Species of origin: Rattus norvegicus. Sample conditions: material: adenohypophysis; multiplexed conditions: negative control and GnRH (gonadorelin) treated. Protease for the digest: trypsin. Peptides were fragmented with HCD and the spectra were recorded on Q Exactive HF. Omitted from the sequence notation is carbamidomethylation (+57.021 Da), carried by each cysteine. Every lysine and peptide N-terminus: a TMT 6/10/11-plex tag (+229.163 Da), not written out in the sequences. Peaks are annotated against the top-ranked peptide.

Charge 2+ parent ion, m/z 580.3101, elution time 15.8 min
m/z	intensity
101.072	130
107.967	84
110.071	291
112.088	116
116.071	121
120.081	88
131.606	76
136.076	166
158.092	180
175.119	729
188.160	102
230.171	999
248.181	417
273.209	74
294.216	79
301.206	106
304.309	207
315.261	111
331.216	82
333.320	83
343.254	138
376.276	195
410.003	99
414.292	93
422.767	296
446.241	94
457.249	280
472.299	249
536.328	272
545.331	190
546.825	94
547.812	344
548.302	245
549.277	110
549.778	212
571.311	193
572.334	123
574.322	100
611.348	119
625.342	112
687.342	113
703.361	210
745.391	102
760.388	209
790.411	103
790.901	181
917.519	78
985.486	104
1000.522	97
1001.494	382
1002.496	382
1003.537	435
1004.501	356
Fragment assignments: 230.171: whole tag | 175.119: y1+ | 457.249: y4+ | 703.361: b4+ | 760.388: b5+ | 571.311: p-H2O++ | 158.092: y1-NH3+ | 101.072: Imm-Q | 112.088: Imm-R-NH3 | 301.206: b1+ | 985.486: b7+ | 574.322: b3+ | 414.292: b2+ | 273.209: a1+
Peptide matches: {"ALCEGPQR": "98%"}
Mass error: +3.3 ppm; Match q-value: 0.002; Order not shown by the fragments: P6-Q7